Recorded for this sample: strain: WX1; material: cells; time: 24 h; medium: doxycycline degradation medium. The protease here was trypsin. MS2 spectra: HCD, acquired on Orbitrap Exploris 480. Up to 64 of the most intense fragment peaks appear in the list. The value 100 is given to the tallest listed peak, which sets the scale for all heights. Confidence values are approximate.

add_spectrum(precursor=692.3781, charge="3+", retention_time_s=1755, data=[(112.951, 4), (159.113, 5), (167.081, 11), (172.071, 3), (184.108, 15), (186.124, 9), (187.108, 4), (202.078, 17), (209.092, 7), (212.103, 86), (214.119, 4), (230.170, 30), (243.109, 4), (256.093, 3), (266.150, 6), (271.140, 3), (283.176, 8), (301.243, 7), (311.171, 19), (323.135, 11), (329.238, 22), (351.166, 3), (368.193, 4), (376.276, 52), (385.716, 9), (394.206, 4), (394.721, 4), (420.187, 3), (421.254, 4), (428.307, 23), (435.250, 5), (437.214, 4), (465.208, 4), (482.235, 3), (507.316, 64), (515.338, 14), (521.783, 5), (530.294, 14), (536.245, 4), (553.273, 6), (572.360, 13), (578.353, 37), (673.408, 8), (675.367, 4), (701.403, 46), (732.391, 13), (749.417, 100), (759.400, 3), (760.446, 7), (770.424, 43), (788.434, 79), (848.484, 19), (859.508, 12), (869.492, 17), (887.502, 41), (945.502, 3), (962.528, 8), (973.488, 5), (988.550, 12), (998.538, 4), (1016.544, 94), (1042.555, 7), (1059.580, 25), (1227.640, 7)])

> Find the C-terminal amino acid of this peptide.
Residue: lysine (K).

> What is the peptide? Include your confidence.
(+229.16)-VVSGESVEPNVGNAMK(+229.16)
ID confidence: high

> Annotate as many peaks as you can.
| m/z | ion |
|---|---|
| 159.11 | int. VS-28 |
| 172.07 | int. GN |
| 184.11 | int. PN-28 |
| 186.12 | int. NV-28 |
| 187.11 | int. VS |
| 212.10 | int. PN |
| 214.12 | int. NV |
| 230.17 | whole tag |
| 243.11 | int. GNA |
| 271.14 | int. NVG |
| 301.24 | a1 |
| 311.17 | int. PNV |
| 329.24 | b1 |
| 368.19 | int. PNVG |
| 376.28 | y1 |
| 428.31 | b2 |
| 482.24 | int. PNVGN |
| 507.32 | y2 |
| 515.34 | b3 |
| 521.78 | y8-17(2+) |
| 530.29 | y8(2+) |
| 553.27 | int. PNVGNA |
| 572.36 | b4 |
| 578.35 | y3 |
| 673.41 | a5 |
| 675.37 | y4-17 |
| 701.40 | b5 |
| 732.39 | y5-17 |
| 749.42 | y5 |
| 770.42 | b6-18 |
| 788.43 | b6 |
| 848.48 | y6 |
| 859.51 | a7 |
| 869.49 | b7-18 |
| 887.50 | b7 |
| 945.50 | y7-17 |
| 962.53 | y7 |
| 988.55 | a8 |
| 998.54 | b8-18 |
| 1016.54 | b8 |
| 1042.56 | y8-17 |
| 1059.58 | y8 |
| 1227.64 | b10 |